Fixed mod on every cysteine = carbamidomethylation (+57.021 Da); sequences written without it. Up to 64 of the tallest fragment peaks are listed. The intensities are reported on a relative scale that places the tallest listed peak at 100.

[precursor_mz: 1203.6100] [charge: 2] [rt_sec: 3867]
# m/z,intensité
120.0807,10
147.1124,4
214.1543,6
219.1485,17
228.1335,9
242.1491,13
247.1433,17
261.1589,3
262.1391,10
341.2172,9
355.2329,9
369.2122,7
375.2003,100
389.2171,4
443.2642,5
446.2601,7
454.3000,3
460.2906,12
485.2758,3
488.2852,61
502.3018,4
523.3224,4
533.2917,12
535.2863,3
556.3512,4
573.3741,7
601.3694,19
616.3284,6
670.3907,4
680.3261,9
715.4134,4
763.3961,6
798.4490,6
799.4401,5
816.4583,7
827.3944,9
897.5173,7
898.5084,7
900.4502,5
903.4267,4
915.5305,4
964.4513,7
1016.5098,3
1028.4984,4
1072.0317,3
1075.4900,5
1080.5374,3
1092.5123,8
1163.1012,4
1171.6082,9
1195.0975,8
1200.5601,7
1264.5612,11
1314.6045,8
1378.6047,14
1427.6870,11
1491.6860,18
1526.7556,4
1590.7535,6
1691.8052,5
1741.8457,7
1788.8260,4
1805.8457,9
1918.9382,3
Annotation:
ion	m/z
y1	147.1124
y2	262.1391
y4	446.2601
y5	533.2917
y6	680.3261
y7	827.3944
y8	964.4513
y9	1092.5123
y11	1264.5612
y12	1378.6047
y13	1491.6860
y14	1590.7535
y15	1691.8052
y16	1805.8457
y16 2+	903.4267
y17	1918.9382
y19 2+	1080.5374
b2	247.1433
b3	375.2003
b4	488.2852
b5	601.3694
b6	715.4134
b7	816.4583
b8	915.5305
y6-CH4SO	616.3284
y7-CH4SO	763.3961
y8-CH4SO	900.4502
y9-NH3	1075.4900
y11-CH4SO	1200.5601
y12-CH4SO	1314.6045
y13-CH4SO	1427.6870
y14-CH4SO	1526.7556
y16-CH4SO	1741.8457
y16-NH3	1788.8260
y19-NH3 2+	1072.0317
b7-H2O	798.4490
b7-NH3	799.4401
b8-H2O	897.5173
b8-NH3	898.5084
a2	219.1485
a4	460.2906
a5	573.3741
precursor-CH4SO 2+	1171.6082
precursor-NH3 2+	1195.0975
int QL-CO	214.1543
int VQ	228.1335
int QL	242.1491
int VQL	341.2172
int QLI	355.2329
int VQLI	454.3000
immonium F	120.0807
Putative peptide: FVQLINTVLNGDQHFM(+15.99)SALDK
Probability correct: 99%
Modifications: oxidation on M16
Formula: C107H168N28O33S
Error: +0.2 ppm
Cleavages seen: 17 of 20
Protein's organism: Homo sapiens
Order not shown by the fragments: F1-V2, G11-D12, A18-L19

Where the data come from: Taxonomy: Homo sapiens. Enzyme: trypsin. The experiment used HCD for fragmentation.